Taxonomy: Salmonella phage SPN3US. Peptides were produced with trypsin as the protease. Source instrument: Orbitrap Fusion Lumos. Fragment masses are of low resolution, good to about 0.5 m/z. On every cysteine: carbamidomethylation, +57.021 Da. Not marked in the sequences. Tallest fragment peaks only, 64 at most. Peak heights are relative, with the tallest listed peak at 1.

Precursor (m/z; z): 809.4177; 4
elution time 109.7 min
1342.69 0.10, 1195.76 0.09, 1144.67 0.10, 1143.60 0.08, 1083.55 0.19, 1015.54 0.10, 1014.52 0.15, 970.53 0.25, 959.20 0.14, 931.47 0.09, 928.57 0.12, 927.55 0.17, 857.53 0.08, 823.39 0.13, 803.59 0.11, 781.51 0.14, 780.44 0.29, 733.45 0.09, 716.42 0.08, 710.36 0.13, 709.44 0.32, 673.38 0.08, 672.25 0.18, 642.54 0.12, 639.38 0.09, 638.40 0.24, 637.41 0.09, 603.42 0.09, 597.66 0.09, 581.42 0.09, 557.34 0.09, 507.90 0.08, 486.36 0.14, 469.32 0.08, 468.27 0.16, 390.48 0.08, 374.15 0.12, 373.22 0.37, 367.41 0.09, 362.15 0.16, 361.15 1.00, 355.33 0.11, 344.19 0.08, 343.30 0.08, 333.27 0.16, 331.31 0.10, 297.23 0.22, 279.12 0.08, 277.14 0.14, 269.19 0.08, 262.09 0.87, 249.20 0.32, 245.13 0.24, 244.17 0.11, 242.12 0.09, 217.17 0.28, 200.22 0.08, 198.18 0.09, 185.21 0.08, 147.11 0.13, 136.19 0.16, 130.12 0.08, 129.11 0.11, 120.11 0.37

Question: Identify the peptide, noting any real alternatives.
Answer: M[Oxidation]NVPFQLADNTLDKVFLEESFAAGLHALK (0.98)

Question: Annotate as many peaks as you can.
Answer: imm. F = 120.11, y1-H2O = 129.11, y1 = 147.11, y2-H2O = 242.12, b2-H2O = 244.17, b2 = 262.09, y3 = 331.31, y7++ = 355.33, b3 = 361.15, b3 isotope = 362.15, y4 = 468.27, y5 = 581.42, y6 = 638.40, y6 isotope = 639.38, y7 = 709.44, y7 isotope = 710.36, b6-NH3 = 716.42, b6 = 733.45, y8 = 780.44, y8 isotope = 781.51, y9 = 927.55, y9 isotope = 928.57, y10 = 1014.52, y10 isotope = 1015.54, y11 = 1143.60, b12-H2O = 1342.69